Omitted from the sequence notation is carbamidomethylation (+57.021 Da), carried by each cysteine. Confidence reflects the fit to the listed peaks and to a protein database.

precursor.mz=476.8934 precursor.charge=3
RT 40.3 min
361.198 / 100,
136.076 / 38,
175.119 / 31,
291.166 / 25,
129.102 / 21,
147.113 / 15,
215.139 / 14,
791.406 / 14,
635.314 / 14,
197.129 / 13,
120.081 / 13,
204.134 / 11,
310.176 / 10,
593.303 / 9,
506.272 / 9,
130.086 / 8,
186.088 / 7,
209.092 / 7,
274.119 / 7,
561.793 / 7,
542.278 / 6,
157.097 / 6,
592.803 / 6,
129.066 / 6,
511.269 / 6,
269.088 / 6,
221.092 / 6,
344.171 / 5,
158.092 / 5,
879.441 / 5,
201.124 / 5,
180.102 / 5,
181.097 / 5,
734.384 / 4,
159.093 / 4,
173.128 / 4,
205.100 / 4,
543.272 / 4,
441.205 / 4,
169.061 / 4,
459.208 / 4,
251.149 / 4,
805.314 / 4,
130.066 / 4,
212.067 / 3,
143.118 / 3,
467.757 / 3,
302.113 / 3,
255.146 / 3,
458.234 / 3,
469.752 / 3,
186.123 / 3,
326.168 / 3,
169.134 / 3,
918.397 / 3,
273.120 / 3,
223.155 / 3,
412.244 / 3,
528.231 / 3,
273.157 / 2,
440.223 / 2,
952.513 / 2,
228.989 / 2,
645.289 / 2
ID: LM(ox)LHICYGDYK
Assignment confidence: 0.99
Modifications: oxidation on M2
Elemental formula: C64H97N15O18S2
Calculated mass: 1427.6577 Da
Precursor error: +0.4 ppm
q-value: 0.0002
Observed mass: 1427.658 Da
Peak identities: 129.10 is y1-18, 130.09 is y1-17, 136.08 is immonium Y, 147.11 is y1, 197.13 is b2-64, 310.18 is y2, 511.27 is b4, 528.23 is y8^2, 645.29 is y5, 805.31 is y6, 918.40 is y7

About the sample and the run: Recorded for this sample: organism: Metallosphaera javensis; material: whole cells; treatment: none (host monoculture). Digestion was done with trypsin. Precursors were fragmented using HCD; instrument: Orbitrap Exploris 480.